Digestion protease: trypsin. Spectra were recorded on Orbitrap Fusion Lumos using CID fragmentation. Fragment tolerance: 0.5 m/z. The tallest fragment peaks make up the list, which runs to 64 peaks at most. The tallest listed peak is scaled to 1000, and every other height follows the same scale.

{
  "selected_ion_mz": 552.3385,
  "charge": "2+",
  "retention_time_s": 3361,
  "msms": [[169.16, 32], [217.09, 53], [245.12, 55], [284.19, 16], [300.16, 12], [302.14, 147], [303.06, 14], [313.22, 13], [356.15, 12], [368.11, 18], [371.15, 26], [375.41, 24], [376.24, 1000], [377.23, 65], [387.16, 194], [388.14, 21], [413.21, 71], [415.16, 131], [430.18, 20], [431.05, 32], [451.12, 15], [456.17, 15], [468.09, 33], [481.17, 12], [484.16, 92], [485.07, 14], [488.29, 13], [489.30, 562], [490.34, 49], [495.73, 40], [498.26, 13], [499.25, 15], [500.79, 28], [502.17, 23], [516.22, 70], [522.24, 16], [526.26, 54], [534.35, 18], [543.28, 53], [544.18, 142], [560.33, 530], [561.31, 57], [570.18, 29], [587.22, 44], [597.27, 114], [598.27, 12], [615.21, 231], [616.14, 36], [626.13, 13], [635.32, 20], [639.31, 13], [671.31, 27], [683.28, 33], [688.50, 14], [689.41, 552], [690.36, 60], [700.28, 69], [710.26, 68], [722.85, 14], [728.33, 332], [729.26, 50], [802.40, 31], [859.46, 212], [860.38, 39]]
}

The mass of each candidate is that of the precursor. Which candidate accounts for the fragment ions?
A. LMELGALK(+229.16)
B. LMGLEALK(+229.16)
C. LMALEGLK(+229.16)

B, peptide LMGLEALK(+229.16).

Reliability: 0.99
Explained peaks:
217.09,a2
245.12,b2
302.14,b3
376.24,y1
377.23,y1 iso1
387.16,a4
415.16,b4
489.30,y2
490.34,y2 iso1
495.73,y7 2+
516.22,a5
526.26,b5-H2O
544.18,b5
560.33,y3
561.31,y3 iso1
587.22,a6
597.27,b6-H2O
598.27,b6-H2O iso1
615.21,b6
616.14,b6 iso1
671.31,y4-H2O
689.41,y4
690.36,y4 iso1
710.26,b7-H2O
728.33,b7
729.26,b7 iso1
802.40,y5
859.46,y6
860.38,y6 iso1